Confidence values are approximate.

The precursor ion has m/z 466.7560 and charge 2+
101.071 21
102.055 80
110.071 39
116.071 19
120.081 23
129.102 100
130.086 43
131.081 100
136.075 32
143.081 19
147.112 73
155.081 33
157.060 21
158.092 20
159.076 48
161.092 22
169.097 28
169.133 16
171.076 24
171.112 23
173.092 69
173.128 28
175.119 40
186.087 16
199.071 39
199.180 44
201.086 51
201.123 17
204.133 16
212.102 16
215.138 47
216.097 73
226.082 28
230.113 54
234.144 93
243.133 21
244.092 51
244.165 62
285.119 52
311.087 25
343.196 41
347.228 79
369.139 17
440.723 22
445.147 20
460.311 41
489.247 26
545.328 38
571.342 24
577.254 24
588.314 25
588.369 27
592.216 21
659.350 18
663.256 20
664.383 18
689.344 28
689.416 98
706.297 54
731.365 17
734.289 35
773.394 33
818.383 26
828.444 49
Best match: NETQIISK
Posterior probability: 99%
Other contenders: n/a
Mass error: -0.0 ppm | Matched intensity: 36% | Cleavages seen: 6 of 7 | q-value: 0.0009 | Stretches of unproven order: N1-E2
Fragment ions: 129.10 is y1-H2O; 689.42 is y6; 234.14 is y2; 102.06 is imm(E); 347.23 is y3; 216.10 is a2; 147.11 is y1; 244.09 is b2; 130.09 is y1-NH3; 343.20 is internal TQI; 460.31 is y4; 226.08 is b2-H2O; 588.37 is y5; 571.34 is y5-NH3; 101.07 is imm(Q)

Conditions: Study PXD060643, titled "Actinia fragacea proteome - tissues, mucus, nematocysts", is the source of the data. The sample was prepared from Actinia fragacea. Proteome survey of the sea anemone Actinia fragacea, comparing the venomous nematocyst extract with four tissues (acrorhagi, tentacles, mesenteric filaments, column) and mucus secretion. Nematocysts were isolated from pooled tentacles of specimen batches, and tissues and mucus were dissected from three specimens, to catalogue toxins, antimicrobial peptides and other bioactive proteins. Conditions of this sample: extract: SDT buffer protein extract, trypsin digest. Enzyme: trypsin. Mass spectrometer used: Q Exactive HF.